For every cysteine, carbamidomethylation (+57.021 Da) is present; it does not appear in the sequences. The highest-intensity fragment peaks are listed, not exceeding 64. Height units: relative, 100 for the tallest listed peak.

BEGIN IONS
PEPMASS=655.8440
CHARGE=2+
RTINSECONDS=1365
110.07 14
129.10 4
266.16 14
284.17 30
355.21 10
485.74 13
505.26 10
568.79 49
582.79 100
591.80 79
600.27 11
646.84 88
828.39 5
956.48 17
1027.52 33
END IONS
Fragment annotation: 582.79 is b10 2+ | 646.84 is precursor-H2O 2+ | 568.79 is y10-H2O 2+ | 1027.52 is b9 | 284.17 is y2 | 956.48 is b8 | 110.07 is immonium H | 266.16 is y2-H2O | 600.27 is b5 | 505.26 is b9-H2O 2+ | 355.21 is y3 | 828.39 is b7 | 129.10 is y1-H2O
Top hit: RAEQDVEKAHK - 0.99
Mods: none
Molecular formula: C54H91N19O19
Calculated mass: 1309.6739 Da
Backbone bonds with an ion: 5 of 10
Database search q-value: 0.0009
Organism: Pseudomonas putida
Precursor neutral mass: 1309.673 Da
Stretches of unproven order: R1-D5, V6-E7

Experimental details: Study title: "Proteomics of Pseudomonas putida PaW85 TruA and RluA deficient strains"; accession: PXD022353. Source species: Pseudomonas putida KT2440. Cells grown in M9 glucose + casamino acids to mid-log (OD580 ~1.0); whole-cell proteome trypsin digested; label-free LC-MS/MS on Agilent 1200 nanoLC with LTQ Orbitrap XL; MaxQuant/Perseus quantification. Conditions of this sample: strain: PaW85 (KT2440 isogenic); material: whole cells; genotype: rluA deletion; medium: M9 glucose + casamino acids; time: mid-log phase. Protein digestion was performed with trypsin. Instrument used: LTQ Orbitrap XL.